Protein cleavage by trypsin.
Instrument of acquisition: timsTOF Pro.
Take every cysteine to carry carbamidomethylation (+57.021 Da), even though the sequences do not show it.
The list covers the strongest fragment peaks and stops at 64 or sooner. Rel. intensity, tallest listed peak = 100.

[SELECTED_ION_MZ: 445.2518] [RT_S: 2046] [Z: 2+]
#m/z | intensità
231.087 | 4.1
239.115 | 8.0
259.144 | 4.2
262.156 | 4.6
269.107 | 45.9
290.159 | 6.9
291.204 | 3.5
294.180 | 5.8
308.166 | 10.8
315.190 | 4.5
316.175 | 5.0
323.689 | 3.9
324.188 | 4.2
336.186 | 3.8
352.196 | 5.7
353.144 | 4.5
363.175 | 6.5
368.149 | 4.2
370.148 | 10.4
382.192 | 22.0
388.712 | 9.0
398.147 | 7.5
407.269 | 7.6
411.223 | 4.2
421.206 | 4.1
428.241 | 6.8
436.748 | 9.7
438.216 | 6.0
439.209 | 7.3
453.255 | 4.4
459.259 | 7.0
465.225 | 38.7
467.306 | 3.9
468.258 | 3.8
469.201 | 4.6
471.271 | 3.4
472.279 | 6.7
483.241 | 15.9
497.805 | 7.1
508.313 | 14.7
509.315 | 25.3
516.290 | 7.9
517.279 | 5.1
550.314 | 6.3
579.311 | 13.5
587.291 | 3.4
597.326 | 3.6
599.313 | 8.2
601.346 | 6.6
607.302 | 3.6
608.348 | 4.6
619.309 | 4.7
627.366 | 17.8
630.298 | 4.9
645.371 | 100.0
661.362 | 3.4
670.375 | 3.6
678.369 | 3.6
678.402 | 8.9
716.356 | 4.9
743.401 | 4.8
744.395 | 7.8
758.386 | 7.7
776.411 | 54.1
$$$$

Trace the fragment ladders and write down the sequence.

Precursor m/z 445.2518, charge 2+, neutral mass 888.489 Da.

y series, reading in from the C-terminus, initial value water plus a proton (19.018):
y2 294.180: +275.162 = possibly F + K (order not shown)
y3 407.269: +113.089 = L/I
y4 508.313: +101.044 = T
y5 645.371: +137.058 = H
y6 776.411: +131.040 = M
Step from the final y ion to the whole peptide (MH+): 113.09 = L/I

The b ions, taken from the N-terminus, build up from a proton (1.007):
b? 382.192: +381.185 = a gap, left open
b? 483.241: +101.049 = T
b? 743.401: +260.160 = possibly F + L/I (order not shown)
How far from the last b ion to MH+ minus water? 128.08 = K

Between the cleavages of b 743.401 and y 294.180, by the precursor mass: 147.08 = F

The peptide assignment is LMHTIFK, for which the calculated mass is 888.489 Da. The ladders do not distinguish L from I.

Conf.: almost certain, 99%
What each peak is:
int(HT): 239.115
int(MH): 269.107
y2: 294.180
b3: 382.192
y6^2: 388.712
y3: 407.269
b4-18: 465.225
b4: 483.241
y4: 508.313
y5-18: 627.366
y5: 645.371
b6: 743.401
y6: 776.411